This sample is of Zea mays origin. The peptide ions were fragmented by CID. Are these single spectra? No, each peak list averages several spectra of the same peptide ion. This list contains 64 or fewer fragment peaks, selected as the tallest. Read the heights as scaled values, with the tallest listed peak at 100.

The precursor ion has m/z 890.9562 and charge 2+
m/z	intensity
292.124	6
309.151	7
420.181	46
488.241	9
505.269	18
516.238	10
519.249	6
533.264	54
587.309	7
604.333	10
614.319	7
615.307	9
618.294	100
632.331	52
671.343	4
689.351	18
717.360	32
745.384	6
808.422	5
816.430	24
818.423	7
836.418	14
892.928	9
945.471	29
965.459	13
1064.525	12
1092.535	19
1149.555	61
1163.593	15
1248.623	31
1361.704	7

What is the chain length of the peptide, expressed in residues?
Length: 16 residues.

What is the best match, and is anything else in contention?
SGFQIVGFEVVPC[Carbamidomethyl]SVR (confidence 99%)

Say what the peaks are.
| m/z | ion |
|---|---|
| 618.294 | y5 |
| 717.360 | y6 |
| 816.430 | y7 |
| 945.471 | y8 |
| 1092.535 | y9 |
| 1149.555 | y10 |
| 1248.623 | y11 |
| 1361.704 | y12 |
| 745.384 | y13^2 |
| 292.124 | b3 |
| 420.181 | b4 |
| 533.264 | b5 |
| 632.331 | b6 |
| 689.351 | b7 |
| 836.418 | b8 |
| 965.459 | b9 |
| 1064.525 | b10 |
| 1163.593 | b11 |
| 516.238 | b5-NH3 |
| 614.319 | b6-H2O |
| 615.307 | b6-NH3 |
| 671.343 | b7-H2O |
| 505.269 | a5 |
| 604.333 | a6 |
| 808.422 | a8 |

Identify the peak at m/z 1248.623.
Peak m/z 1248.623 -> y11: the last 11 residues (VGFEVVPCSVR), charge 1+.